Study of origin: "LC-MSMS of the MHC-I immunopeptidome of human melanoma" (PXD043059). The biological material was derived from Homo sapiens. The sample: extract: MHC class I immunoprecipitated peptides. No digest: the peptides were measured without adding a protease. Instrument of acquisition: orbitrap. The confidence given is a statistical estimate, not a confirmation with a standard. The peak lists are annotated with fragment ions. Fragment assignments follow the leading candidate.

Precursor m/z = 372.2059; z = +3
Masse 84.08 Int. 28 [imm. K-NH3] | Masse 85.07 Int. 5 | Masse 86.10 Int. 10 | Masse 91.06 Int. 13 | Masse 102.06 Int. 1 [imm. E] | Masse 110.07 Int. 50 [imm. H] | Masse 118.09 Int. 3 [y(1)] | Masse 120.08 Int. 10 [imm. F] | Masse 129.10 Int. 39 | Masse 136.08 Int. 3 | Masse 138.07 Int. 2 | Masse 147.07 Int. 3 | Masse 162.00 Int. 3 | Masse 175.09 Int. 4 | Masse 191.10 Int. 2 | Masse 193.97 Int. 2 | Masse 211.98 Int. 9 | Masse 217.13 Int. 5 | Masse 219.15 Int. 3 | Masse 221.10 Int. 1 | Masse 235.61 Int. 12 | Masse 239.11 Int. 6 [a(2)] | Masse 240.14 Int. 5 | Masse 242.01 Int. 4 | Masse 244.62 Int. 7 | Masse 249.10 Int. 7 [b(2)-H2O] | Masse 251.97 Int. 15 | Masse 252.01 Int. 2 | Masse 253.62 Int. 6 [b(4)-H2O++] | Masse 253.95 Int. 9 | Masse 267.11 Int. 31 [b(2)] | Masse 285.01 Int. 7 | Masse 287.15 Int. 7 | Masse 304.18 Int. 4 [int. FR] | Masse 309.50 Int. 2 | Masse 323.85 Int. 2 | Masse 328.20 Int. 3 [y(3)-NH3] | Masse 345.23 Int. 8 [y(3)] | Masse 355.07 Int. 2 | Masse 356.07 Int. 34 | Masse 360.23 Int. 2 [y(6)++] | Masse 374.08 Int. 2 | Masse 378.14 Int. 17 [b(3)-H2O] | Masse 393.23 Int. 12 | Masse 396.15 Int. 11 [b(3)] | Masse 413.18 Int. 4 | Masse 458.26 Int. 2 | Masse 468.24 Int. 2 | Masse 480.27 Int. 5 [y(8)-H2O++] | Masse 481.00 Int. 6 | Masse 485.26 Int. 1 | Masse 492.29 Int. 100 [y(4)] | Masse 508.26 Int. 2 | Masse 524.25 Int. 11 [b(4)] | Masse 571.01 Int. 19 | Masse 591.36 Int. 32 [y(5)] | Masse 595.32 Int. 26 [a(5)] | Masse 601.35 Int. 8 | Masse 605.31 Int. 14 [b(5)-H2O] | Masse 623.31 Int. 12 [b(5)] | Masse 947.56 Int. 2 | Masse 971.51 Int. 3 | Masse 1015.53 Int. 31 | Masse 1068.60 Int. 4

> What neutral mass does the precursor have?
Evaluating 3 × (m/z − 1.00728) gives 1113.596 Da.

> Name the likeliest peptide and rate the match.
  HEEKVFRAV [confident]

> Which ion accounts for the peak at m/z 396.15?
That's b(3) at m/z 396.15, in other words the first 3 residues (HEE), charge 1+.

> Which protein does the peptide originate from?
Coatomer subunit delta (ARCN1, P48444), residues 139 to 147.